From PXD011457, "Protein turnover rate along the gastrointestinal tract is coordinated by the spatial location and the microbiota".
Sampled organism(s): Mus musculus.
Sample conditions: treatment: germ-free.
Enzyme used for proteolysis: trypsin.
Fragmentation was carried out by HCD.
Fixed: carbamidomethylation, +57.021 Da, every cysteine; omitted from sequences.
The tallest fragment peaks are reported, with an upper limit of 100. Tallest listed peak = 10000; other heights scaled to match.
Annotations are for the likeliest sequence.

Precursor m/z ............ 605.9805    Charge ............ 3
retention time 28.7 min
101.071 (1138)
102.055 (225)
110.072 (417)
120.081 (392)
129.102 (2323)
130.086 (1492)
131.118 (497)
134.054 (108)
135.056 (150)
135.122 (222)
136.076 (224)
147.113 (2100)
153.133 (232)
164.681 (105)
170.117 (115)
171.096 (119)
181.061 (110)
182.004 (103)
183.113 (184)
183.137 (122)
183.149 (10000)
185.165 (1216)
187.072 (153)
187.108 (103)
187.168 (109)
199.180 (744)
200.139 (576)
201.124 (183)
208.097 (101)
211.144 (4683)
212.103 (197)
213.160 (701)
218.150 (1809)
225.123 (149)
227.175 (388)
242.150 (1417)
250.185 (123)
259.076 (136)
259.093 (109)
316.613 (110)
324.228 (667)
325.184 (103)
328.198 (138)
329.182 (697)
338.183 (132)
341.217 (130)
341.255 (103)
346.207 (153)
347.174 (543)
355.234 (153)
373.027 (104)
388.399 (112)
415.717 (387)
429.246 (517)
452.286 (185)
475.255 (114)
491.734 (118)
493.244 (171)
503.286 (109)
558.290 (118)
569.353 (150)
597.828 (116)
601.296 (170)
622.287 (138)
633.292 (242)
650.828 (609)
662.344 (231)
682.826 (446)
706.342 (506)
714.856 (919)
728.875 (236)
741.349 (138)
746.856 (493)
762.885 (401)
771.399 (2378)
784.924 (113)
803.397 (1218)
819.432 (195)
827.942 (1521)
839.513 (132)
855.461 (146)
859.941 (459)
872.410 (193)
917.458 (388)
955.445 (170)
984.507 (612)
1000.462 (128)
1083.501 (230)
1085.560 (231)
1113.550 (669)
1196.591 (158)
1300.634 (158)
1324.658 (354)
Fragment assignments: 101.07 is imm. Q, 102.06 is imm. E, 129.10 is y(1)-H2O, 130.09 is y(1)-NH3, 147.11 is y(1), 183.15 is a(2), 199.18 is LL-CO internal, 200.14 is y(2)-H2O, 201.12 is y(2)-NH3, 211.14 is b(2), 218.15 is y(2), 227.18 is LL internal, 242.15 is LQ internal, 259.09 is EE internal, 324.23 is b(3), 328.20 is y(3)-H2O, 329.18 is y(3)-NH3, 341.22 is LQV internal, 346.21 is y(3), 355.23 is LLQ internal, 429.25 is y(4)-CH4SO, 452.29 is b(4), 493.24 is y(4), 558.29 is y(5)-CH4SO, 597.83 is b(10)++, 601.30 is y(10)-CH4SO++, 622.29 is y(5), 633.29 is y(10)++, 650.83 is y(11)-CH4SO++, 662.34 is b(11)++, 682.83 is y(11)++, 714.86 is y(12)-CH4SO++, 746.86 is y(12)++, 771.40 is y(13)-CH4SO++, 803.40 is y(13)++, 827.94 is y(14)-CH4SO++, 859.94 is y(14)++
Possible identities:
  PLLQVTRQEEEM[+15.9949]QAK (0.99)
Formula: C76H130N22O27S | Calculated monoisotopic mass: 1814.9196 Da | Precursor mass error: +0.0 ppm | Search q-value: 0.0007 | Taxon: Mus musculus | Order not shown by the fragments: T6-E10